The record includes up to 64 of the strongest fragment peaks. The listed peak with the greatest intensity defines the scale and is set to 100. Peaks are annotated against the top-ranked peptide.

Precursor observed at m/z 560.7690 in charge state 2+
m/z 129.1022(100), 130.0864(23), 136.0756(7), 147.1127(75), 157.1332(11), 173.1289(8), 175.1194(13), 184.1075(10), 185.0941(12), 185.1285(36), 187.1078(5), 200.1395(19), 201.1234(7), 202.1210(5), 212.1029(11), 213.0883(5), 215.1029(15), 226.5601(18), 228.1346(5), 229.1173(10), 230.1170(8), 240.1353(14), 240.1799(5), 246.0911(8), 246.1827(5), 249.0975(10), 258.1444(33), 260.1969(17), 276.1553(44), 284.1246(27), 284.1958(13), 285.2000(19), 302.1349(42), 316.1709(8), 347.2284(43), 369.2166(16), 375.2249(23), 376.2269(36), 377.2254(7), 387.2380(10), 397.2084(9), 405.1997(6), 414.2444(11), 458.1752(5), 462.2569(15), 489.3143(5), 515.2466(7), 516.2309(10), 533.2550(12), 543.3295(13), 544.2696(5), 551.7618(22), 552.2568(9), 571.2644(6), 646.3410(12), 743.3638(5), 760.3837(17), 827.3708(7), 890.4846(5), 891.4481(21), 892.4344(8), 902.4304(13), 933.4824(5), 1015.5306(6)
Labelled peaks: 147.11 (y1 +K), 276.16 (y2 +E), 405.20 (y3 +E), 533.26 (y4 +Q), 646.34 (y5 +I), 760.38 (y6 +N), 129.10 (y1-H2O), 130.09 (y1-NH3), 258.14 (y2-H2O), 515.25 (y4-H2O), 516.23 (y4-NH3), 743.36 (y6-NH3), 212.10 (b2-H2O), 213.09 (b2-NH3), 458.18 (b4-NH3), 827.37 (b7-H2O), 202.12 (a2), 551.76 (parent-H2O 2+), 552.26 (parent-NH3 2+)
Possible identities:
  QTMNIQEEK | 99%
Elemental formula: C45H77N13O18S
Precursor mass error: +0.4 ppm
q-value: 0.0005
Protein's organism: Fervidobacterium pennivorans

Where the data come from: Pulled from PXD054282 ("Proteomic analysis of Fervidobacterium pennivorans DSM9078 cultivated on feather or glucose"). In terms of species, the sample is from Fervidobacterium pennivorans DSM 9078. Experimental condition: strain: DSM 9078; genome: CP003260. Digestion of the proteins employed trypsin. Mass spectrometer used: Orbitrap Exploris 480.